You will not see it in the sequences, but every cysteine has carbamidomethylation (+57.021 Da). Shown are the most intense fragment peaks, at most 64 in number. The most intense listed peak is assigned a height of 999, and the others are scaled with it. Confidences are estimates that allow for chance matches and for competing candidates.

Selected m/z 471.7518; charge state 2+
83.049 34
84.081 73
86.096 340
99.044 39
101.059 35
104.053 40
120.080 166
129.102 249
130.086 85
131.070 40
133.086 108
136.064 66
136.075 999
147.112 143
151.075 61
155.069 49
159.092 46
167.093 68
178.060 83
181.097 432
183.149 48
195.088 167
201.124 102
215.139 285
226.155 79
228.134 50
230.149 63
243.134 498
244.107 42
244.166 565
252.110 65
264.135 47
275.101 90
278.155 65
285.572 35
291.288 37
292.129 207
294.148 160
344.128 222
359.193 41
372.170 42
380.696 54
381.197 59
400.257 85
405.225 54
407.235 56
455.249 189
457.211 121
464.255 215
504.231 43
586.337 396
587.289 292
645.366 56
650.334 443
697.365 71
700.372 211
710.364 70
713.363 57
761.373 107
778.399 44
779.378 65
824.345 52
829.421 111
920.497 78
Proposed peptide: IELPMDPK 99%
PTMs: none | Error: -0.2 ppm | From protein: Heterogeneous nuclear ribonucleoprotein A/B (HNRNPAB, Q99729) | Position in protein: 183-190 | Precursor neutral mass: 941.489 Da | Cleavage: one end was not made by the enzyme | Stretches of unproven order: P4-M5
Assigned peaks:
83.049 34 ?
84.081 73 Imm-K-NH3
86.096 340 Imm-L/I
99.044 39 ?
101.059 35 ?
104.053 40 Imm-M
120.080 166 ?
129.102 249 y1-H2O
130.086 85 y1-NH3
131.070 40 ?
133.086 108 ?
136.064 66 ?
136.075 999 ?
147.112 143 y1
151.075 61 ?
155.069 49 ?
159.092 46 ?
167.093 68 ?
178.060 83 ?
181.097 432 ?
183.149 48 ?
195.088 167 ?
201.124 102 ?
215.139 285 a2
226.155 79 y2-H2O
228.134 50 ?
230.149 63 ?
243.134 498 b2
244.107 42 ?
244.166 565 y2
252.110 65 ?
264.135 47 ?
275.101 90 ?
278.155 65 ?
285.572 35 ?
291.288 37 ?
292.129 207 ?
294.148 160 y5 2+
344.128 222 int PMD
359.193 41 y3
372.170 42 ?
380.696 54 ?
381.197 59 ?
400.257 85 ?
405.225 54 ?
407.235 56 ?
455.249 189 ?
457.211 121 int LPMD
464.255 215 ?
504.231 43 ?
586.337 396 ?
587.289 292 y5
645.366 56 ?
650.334 443 ?
697.365 71 ?
700.372 211 y6
710.364 70 ?
713.363 57 ?
761.373 107 ?
778.399 44 ?
779.378 65 ?
824.345 52 ?
829.421 111 y7
920.497 78 ?

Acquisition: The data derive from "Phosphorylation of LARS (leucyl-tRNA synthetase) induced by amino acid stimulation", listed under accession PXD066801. The sample was sourced from Homo sapiens. Digestion enzyme: trypsin. The instrument in this experiment was Orbitrap Eclipse.